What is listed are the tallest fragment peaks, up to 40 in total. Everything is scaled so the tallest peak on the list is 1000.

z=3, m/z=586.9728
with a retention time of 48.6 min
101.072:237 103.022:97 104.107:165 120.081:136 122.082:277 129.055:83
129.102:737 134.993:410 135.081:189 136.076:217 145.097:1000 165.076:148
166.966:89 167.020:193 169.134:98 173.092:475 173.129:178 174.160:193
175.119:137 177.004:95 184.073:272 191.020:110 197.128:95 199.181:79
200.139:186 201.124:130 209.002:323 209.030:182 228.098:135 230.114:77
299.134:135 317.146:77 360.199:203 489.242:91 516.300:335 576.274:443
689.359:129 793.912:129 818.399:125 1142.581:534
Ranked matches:
- TAGSTAKPVQEISEAGGR	99%
Modifications: none | Calculated mass: 1757.8908 Da | Bonds covered: 10 of 17 | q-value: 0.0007 | Observed mass: 1757.897 Da
Assigned peaks: 145.097: a2; 1142.581: y11; 173.092: b2; 576.274: y6; 101.072: Q immonium; 360.199: y4; 175.119: y1; 299.134: b4-H2O; 689.359: y7; 793.912: y16 2+; 818.399: y8; 489.242: y5; 230.114: b3; 317.146: b4

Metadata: Sampled organism(s): Macrostomum lignano. Digestion enzyme: trypsin. Spectra were acquired by HCD fragmentation; the instrument was Q Exactive.